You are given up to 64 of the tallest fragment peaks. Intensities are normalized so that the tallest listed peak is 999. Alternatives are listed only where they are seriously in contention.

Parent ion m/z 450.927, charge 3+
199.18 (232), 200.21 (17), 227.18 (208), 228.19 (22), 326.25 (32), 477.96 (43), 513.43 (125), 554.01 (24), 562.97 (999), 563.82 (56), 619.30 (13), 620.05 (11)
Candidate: LIVATFASHVHR (high)
Mods: none | Elemental formula: C62H99N19O15 | Intensity explained: 93% | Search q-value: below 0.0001 | From protein: Ribonuclease J (rnj, U1EUU8) | Protein positions: 254-265 | Species: Cutibacterium granulosum | Residues the ladder does not order: T5-R12
Peak identities: 477.96 (y8 2+); 513.43 (y9 2+); 562.97 (y10 2+); 227.18 (b2); 326.25 (b3); 554.01 (y10-H2O 2+); 199.18 (a2 or b4 2+)

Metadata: Origin (species): Cutibacterium granulosum DSM 20700. Proteolytic enzyme: trypsin. Instrument used: Orbitrap Fusion Lumos. Fragmentation used: CID. Fragment masses are of low resolution, good to about 0.5 m/z.